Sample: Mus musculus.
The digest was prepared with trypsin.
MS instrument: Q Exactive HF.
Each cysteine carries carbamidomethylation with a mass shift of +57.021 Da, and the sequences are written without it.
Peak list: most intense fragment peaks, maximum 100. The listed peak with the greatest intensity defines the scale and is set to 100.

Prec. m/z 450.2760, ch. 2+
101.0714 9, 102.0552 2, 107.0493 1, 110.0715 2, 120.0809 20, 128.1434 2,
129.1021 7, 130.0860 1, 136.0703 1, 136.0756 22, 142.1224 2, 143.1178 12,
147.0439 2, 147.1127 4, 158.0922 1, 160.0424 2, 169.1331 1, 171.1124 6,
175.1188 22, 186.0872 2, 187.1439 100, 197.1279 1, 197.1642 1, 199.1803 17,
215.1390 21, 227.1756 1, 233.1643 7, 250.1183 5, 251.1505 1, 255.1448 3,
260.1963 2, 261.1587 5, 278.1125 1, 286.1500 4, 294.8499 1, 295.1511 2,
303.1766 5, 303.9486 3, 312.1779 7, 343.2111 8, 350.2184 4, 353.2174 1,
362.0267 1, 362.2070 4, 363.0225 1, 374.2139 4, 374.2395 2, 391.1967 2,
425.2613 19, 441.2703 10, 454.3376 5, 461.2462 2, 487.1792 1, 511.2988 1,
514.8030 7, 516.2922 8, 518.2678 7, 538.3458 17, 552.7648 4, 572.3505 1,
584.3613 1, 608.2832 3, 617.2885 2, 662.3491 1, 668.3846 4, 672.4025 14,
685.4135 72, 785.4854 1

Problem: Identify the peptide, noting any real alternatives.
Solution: TIFLLHR
Est. probability: 99%

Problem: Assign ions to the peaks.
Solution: 110.0715 imm H; 120.0809 imm F; 158.0922 y1-NH3; 175.1188 y1; 187.1439 a2; 197.1279 b2-H2O; 199.1803 internal-LL-CO; 215.1390 b2; 227.1756 internal-LL; 233.1643 internal-IF-CO; 251.1505 internal-LH; 261.1587 internal-IF; 295.1511 y2-NH3; 312.1779 y2; 343.2111 y5^2; 362.2070 b3; 425.2613 y3; 441.2703 prec-H2O^2; 511.2988 internal-FLLH; 538.3458 y4; 668.3846 y5-NH3; 685.4135 y5